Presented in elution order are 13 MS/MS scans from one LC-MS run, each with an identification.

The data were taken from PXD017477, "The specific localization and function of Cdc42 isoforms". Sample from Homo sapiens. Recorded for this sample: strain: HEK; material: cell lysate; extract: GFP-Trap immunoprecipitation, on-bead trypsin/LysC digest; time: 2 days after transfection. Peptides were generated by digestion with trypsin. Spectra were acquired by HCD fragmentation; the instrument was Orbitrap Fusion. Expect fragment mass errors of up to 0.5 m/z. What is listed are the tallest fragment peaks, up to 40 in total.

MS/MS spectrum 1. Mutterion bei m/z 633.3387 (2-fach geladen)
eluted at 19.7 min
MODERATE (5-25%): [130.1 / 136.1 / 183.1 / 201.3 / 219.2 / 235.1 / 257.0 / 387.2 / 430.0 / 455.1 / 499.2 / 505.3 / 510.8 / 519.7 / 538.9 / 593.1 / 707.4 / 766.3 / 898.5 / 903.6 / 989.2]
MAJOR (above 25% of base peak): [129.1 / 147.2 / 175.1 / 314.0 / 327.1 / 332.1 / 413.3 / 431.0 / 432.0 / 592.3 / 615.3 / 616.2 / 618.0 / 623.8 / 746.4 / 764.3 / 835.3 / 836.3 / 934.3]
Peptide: KGTDVM[+15.9949]VRCLK
Match confidence: 90%
Fragment matches: y1-18 129.1 | y1 147.2 | b8 903.6

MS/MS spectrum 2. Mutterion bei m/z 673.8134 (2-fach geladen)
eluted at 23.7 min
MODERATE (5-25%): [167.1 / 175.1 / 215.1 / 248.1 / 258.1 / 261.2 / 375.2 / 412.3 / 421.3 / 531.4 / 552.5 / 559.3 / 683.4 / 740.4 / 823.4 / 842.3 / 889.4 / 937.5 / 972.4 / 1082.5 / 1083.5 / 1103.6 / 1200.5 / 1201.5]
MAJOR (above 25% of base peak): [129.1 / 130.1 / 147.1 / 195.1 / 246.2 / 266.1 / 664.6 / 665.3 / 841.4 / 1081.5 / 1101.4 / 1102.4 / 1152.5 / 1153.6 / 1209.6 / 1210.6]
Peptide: HGAGSGCLGTMEVK
Match confidence: 90%
Fragment matches: y1-18 129.1 | y1 147.1 | a2 167.1 | b2 195.1 | y2 246.2 | b3-18 248.1 | b3 266.1 | y3 375.2 | b10(2+) 421.3 | precursor-18(2+) 664.6 | b8 683.4 | b9 740.4 | b10-18 823.4 | b10 841.4 | b10 iso1 842.3 | y9 937.5 | b11 972.4 | y11 1081.5 | y11 iso1 1082.5 | b12 1101.4 | b12 iso1 1102.4 | y12 1152.5 | y12 iso1 1153.6 | b13 1200.5 | y13 1209.6 | y13 iso1 1210.6

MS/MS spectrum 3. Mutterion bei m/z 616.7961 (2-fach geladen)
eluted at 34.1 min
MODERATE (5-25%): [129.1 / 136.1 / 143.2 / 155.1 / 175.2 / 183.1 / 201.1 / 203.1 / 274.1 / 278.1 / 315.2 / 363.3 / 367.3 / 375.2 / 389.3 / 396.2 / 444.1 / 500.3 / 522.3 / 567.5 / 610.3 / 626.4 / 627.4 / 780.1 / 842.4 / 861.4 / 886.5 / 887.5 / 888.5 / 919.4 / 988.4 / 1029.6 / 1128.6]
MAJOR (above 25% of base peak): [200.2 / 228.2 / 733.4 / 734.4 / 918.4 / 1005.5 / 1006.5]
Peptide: NLSGQPNFPCR
Match confidence: 90%
Fragment matches: y1 175.2 | a2 200.2 | b2 228.2 | y2 278.1 | b3 315.2 | y6(2+) 367.3 | y3 375.2 | b5 500.3 | y4 522.3 | y6 733.4 | y6 iso1 734.4 | y7 861.4 | y8 918.4 | y8 iso1 919.4 | y9-17 988.4 | y9 1005.5 | y9 iso1 1006.5

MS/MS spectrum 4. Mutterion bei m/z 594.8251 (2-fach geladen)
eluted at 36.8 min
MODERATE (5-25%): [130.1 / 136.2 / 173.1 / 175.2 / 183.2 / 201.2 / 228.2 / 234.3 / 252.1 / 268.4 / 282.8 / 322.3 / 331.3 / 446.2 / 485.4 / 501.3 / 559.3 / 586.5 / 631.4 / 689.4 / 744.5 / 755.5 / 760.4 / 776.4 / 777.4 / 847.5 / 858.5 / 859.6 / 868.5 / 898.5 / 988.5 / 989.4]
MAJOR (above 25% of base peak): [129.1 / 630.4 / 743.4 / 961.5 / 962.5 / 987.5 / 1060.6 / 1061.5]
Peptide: KVCDIAAELAR
Match confidence: 90%
Fragment matches: y1 175.2 | b2 228.2 | b3 331.3 | b4 446.2 | y5 or b5 559.3 | y6 630.4 | y6 iso1 631.4 | y7 743.4 | y7 iso1 744.5 | y8 858.5 | y9 961.5 | y9 iso1 962.5 | y10 1060.6 | y10 iso1 1061.5

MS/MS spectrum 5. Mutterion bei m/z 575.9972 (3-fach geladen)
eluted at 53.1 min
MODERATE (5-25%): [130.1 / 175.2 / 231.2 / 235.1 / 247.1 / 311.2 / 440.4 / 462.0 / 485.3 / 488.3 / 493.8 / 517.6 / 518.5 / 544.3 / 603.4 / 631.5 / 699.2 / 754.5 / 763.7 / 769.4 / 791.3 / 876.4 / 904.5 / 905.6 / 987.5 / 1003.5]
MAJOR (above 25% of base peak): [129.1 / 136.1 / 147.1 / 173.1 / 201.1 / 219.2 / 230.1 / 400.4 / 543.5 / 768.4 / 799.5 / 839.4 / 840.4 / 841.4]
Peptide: SLELKGQGNPVELITK
Match confidence: 90%
Order taken from the database: S1-L2, L4-N9, P10-V11, E12-T15
Fragment matches: y1-18 129.1 | y1 147.1 | a2 173.1 | b2 201.1 | y7(2+) 400.4 | a5 543.5 | y5 603.4 | y13(2+) 699.2 | y14-18(2+) 754.5 | y14(2+) 763.7 | y7 799.5

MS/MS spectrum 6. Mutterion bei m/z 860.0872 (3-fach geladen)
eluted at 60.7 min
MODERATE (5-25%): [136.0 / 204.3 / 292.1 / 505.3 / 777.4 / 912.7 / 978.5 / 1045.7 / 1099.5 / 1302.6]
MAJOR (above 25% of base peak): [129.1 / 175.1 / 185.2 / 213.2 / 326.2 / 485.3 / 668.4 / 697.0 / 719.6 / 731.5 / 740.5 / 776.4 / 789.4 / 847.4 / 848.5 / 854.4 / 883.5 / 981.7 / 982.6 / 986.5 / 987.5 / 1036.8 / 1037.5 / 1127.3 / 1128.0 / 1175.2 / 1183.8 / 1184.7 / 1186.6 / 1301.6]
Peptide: LVLYQHWSLHDSLCNTSYTAAR
Match confidence: 90%
Fragment matches: imm(Y) 136.0 | y1 175.1 | a2 185.2 | b2 213.2 | b3 326.2 | b8-18(2+) 505.3 | y6 668.4 | b11(2+) 697.0 | y13(2+) 719.6 | b12-18(2+) 731.5 | b12(2+) 740.5 | y14(2+) 776.4 | y20(3+) 789.4 | precursor-18(3+) 854.4 | y8 883.5 | y16(2+) 912.7 | y17(2+) 981.7 | y9 986.5 | y9 iso1 987.5 | y18(2+) 1045.7 | y10 1099.5 | y19(2+) 1127.3 | y20(2+) 1183.8 | y11 1186.6 | y12 1301.6 | y12 iso1 1302.6

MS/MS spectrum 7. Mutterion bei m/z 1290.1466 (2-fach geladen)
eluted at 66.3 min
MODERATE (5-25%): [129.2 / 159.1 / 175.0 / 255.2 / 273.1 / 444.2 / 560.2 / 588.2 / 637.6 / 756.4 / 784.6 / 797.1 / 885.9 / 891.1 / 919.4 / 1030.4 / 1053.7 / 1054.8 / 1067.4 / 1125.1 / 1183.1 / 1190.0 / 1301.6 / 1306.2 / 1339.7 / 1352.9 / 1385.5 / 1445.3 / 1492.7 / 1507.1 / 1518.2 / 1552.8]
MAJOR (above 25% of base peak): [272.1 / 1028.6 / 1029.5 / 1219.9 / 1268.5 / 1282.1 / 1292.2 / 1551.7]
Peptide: RESNTPAPSTQGLPDSWGIIAEPR
Match confidence: 90%
Order taken from the database: R1-T5, P6-A7, P8-L13, P14-D15, S16-I20, A21-E22
Fragment matches: a1 129.2 | imm(W) 159.1 | y1 175.0 | y2-17 255.2 | y2 272.1 | a5 560.2 | b5 588.2 | b7 756.4 | y9 1028.6 | y9 iso1 1029.5 | b20(2+) 1054.8 | precursor-17(2+) 1282.1 | b13 1339.7 | b15 1551.7 | b15 iso1 1552.8

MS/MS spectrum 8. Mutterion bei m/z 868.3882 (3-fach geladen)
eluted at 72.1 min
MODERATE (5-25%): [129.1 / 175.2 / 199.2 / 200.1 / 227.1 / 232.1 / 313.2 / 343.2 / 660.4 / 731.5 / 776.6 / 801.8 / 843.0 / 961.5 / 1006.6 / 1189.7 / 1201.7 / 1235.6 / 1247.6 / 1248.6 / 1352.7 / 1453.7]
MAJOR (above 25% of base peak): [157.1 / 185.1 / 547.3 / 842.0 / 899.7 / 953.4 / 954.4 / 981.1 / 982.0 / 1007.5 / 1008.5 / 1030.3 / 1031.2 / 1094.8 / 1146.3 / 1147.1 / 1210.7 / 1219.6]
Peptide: LAQCQVYDMRPETDPQSMFGMR
Match confidence: 90%
Fragment matches: a2 or y1-18 157.1 | y1 175.2 | b2 185.1 | b3 313.2 | y13(2+) 776.6 | y14(2+) 842.0 | y15(2+) 899.7 | y8 953.4 | y8 iso1 954.4 | y16(2+) 981.1 | y17(2+) 1030.3 | y18(2+) 1094.8 | y19(2+) 1146.3

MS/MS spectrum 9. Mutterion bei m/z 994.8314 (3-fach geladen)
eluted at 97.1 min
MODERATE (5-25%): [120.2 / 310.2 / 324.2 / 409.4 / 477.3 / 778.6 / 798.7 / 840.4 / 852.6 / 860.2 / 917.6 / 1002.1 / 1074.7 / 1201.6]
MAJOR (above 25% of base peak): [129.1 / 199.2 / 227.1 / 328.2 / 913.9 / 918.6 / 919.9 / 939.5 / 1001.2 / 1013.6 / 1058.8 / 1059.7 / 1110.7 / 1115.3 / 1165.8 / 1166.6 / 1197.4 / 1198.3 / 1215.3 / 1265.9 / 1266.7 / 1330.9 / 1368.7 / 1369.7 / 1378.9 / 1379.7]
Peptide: LLPETVTIDSERNPSEYVVCFLGGSEK
Match confidence: 90%
Fragment matches: imm(F) 120.2 | y1-18 129.1 | a2 199.2 | b2 227.1 | b3 324.2 | y5 477.3 | y8 840.4 | y25(3+) 919.9 | y9 939.5 | y18(2+) 1001.2 | b18-18(2+) 1013.6 | y19(2+) 1058.8 | y20(2+) 1115.3 | y21(2+) 1165.8 | b21(2+) 1197.4 | y11 1201.6 | y22(2+) 1215.3 | y23(2+) 1265.9 | y25(2+) 1378.9

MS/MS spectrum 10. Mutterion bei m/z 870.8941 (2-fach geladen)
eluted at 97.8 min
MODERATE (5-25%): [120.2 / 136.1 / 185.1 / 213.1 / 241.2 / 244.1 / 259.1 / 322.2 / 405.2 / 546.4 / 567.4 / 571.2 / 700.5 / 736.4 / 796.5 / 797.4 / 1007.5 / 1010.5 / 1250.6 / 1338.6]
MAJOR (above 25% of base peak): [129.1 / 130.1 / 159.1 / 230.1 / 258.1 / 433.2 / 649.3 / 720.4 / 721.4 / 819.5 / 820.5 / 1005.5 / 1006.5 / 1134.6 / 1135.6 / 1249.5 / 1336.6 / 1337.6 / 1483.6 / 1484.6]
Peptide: WAFSDEWVACLGSNR
Match confidence: 90%
Fragment matches: imm(F) 120.2 | a2 230.1 | b2 258.1 | b3 405.2 | y4 433.2 | y5 546.4 | y6 649.3 | y7 720.4 | y7 iso1 721.4 | b6 736.4 | y8 819.5 | y8 iso1 820.5 | y9 1005.5 | y9 iso1 1006.5 | y10 1134.6 | y10 iso1 1135.6 | y11 1249.5 | y11 iso1 1250.6 | y12 1336.6 | y12 iso1 1337.6 | y13 1483.6 | y13 iso1 1484.6

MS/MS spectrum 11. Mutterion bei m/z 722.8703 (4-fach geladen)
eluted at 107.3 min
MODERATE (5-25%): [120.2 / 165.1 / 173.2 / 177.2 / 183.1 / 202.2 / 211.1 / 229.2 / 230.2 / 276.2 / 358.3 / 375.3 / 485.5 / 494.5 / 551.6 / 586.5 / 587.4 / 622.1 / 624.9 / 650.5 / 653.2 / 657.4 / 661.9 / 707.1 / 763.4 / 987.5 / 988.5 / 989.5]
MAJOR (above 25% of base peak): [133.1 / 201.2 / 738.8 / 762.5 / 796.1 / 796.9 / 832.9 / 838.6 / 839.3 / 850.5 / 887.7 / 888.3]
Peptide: EVFQTASERVEAEGLAALHSLTACLSR
Match confidence: 90%
Fragment matches: imm(F) 120.2 | a2 201.2 | b2-18 211.1 | b2 229.2 | y3 375.3 | y9(2+) 494.5 | y11(2+) 586.5 | y12(2+) 622.1 | y6 650.5 | y14(2+) 707.1 | b13(2+) 738.8 | y22(3+) or y15-18(2+) 762.5 | y7 or b7 763.4 | y23(3+) 796.1 | y24(3+) 838.6 | y8 850.5 | y25(3+) 887.7 | y9 987.5 | y9 iso1 988.5

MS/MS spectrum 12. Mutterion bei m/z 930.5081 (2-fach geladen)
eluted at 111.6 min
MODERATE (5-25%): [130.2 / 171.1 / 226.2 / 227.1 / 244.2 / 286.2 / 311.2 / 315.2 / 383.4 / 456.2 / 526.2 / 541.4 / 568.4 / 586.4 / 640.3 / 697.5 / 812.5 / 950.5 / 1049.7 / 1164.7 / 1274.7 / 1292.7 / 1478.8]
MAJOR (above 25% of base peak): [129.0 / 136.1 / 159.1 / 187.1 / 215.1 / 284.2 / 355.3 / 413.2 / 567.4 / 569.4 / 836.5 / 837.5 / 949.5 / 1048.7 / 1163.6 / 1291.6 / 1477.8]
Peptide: LGIVWQDVLPVNIYCK
Match confidence: 90%
Fragment matches: y1-18 129.0 | imm(Y) 136.1 | imm(W) 159.1 | b2 171.1 | b3 284.2 | a4 355.3 | b4 383.4 | y3 413.2 | y4 526.2 | a5 541.4 | b5 569.4 | y5 640.3 | b6 697.5 | b7 812.5 | y7 836.5 | y7 iso1 837.5 | y8 949.5 | y8 iso1 950.5 | y9 1048.7 | y9 iso1 1049.7 | y10 1163.6 | y10 iso1 1164.7 | y11-17 1274.7 | y11 1291.6 | y11 iso1 1292.7 | y12 1477.8 | y12 iso1 1478.8

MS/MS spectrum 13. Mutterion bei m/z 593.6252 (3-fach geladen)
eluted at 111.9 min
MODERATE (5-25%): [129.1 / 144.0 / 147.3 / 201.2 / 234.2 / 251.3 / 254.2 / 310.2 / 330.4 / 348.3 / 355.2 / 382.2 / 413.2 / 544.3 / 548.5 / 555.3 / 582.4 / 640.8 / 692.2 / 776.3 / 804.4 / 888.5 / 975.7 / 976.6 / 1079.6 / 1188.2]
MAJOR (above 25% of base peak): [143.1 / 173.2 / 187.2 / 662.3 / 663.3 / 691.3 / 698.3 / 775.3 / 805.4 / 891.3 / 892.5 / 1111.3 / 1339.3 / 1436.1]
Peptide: NRFEDILSLFMCYK
Match confidence: 90%
Fragment matches: y1-18 129.1 | b2-17 254.2 | y2 310.2 | y3 413.2 | y4 544.3 | b5 662.3 | b5 iso1 663.3 | y5 691.3 | y5 iso1 692.2 | b6 775.3 | b6 iso1 776.3 | y6 804.4 | b7 888.5 | y7 891.3 | y7 iso1 892.5